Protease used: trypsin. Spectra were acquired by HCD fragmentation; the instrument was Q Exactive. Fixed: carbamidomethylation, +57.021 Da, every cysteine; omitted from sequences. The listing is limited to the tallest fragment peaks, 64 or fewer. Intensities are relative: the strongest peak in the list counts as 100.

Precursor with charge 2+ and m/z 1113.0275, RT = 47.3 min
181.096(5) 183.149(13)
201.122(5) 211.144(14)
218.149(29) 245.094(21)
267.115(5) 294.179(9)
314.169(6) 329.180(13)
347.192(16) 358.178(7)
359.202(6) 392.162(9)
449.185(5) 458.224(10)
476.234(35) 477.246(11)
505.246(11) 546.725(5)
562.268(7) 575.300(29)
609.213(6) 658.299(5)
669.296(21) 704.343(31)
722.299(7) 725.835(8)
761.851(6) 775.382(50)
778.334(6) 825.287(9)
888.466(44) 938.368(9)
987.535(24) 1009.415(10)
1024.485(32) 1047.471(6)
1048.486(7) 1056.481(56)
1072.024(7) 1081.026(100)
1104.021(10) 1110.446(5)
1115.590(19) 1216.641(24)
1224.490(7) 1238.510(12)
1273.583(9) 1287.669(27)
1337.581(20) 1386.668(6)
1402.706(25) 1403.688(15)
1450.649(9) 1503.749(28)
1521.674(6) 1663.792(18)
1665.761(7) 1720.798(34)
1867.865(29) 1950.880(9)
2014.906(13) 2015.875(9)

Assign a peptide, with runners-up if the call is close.
LPM(ox)FGCTDATQVLAEVEEAK (confidence 99%)

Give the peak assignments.
  218.149 y(2) +AK
  347.192 y(3) +E
  476.234 y(4) +E
  575.300 y(5) +V
  704.343 y(6) +E
  775.382 y(7) +A
  888.466 y(8) +L
  987.535 y(9) +V
  1115.590 y(10) +Q
  1216.641 y(11) +T
  1287.669 y(12) +A
  1402.706 y(13) +D
  1503.749 y(14) +T
  1663.792 y(15) +C
  1720.798 y(16) +G
  1867.865 y(17) +F
  2014.906 y(18) +M(ox)
  1056.481 y(19) 2+ +P
  211.144 b(2) +LP
  358.178 b(3) +M(ox)
  505.246 b(4) +F
  562.268 b(5) +G
  722.299 b(6) +C
  938.368 b(8) +TD
  1009.415 b(9) +A
  1110.446 b(10) +T
  1238.510 b(11) +Q
  1337.581 b(12) +V
  201.122 y(2)-NH3
  329.180 y(3)-H2O
  458.224 y(4)-H2O
  1024.485 y(19)-CH4SO 2+
  1047.471 y(19)-H2O 2+
  294.179 b(3)-CH4SO
  658.299 b(6)-CH4SO
  1273.583 b(12)-CH4SO
  1386.668 b(13)-CH4SO
  183.149 a(2)
  1081.026 prec-CH4SO 2+
  1104.021 prec-H2O 2+
  245.094 internal-PM(ox)
  314.169 internal-LAE
  392.162 internal-PM(ox)F
  449.185 internal-PM(ox)FG
  609.213 internal-PM(ox)FGC

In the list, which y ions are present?
y2, y3, y4, y5, y6, y7, y8, y9, y10, y11, y12, y13, y14, y15, y16, y17, y18 and y19.